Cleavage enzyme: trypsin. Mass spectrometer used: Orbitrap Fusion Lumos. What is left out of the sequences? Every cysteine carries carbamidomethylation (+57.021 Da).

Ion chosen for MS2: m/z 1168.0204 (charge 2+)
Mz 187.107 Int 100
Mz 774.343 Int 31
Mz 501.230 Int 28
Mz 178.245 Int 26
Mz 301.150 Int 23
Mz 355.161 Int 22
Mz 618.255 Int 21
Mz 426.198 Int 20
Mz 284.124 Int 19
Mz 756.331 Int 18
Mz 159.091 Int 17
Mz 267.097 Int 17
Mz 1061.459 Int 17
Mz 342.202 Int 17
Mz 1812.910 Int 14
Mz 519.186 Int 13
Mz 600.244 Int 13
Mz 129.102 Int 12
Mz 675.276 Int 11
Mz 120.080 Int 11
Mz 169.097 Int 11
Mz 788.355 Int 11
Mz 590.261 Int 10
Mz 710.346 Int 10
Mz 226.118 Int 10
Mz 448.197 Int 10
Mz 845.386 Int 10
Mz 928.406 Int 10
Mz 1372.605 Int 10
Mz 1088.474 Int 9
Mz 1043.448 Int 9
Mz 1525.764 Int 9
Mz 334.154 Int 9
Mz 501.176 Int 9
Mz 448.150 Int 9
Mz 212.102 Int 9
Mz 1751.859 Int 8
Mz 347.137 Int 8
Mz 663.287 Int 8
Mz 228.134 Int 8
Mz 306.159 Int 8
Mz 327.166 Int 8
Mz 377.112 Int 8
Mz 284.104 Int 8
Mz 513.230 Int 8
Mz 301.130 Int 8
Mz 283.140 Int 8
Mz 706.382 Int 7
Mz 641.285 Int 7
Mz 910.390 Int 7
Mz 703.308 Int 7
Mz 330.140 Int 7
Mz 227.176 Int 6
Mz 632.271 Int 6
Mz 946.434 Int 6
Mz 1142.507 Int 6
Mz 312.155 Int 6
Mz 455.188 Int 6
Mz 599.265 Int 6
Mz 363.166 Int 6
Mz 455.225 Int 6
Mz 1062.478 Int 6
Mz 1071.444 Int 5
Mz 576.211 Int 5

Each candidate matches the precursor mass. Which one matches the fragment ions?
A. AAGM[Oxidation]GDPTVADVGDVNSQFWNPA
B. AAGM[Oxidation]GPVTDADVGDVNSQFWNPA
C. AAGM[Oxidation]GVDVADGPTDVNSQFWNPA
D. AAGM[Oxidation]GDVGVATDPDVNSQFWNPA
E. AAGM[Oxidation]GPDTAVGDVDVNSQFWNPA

D. b and y ions with a match: 5 for A, 4 for B, 6 for C, 11 for D and 4 for E.

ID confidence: 99%
Peak assignments: {"y2": 187.107, "y3": 301.150, "b4": 347.137, "b6": 519.186, "b7": 618.255, "b8": 675.276, "b9": 774.343, "b10": 845.386, "b11": 946.434, "b12": 1061.459, "b15": 1372.605, "y2-H2O": 169.097, "y3-H2O": 283.140, "y3-NH3": 284.124, "b6-CH4SO": 455.188, "b6-H2O": 501.176, "b7-H2O": 600.244, "b9-CH4SO": 710.346, "b9-H2O": 756.331, "b12-H2O": 1043.448, "a7": 590.261, "int. NP": 212.102, "int. GVA": 228.134, "int. WN": 301.130, "int. FW-CO": 306.159, "int. PDV": 312.155, "int. NSQ": 330.140, "int. FW": 334.154, "int. SQF": 363.166, "int. GM[Oxidation]GD": 377.112, "int. PDVN": 426.198, "int. FWN": 448.197, "int. PDVNS": 513.230, "int. PDVNSQ": 641.285, "Imm-F": 120.080, "Imm-W": 159.091}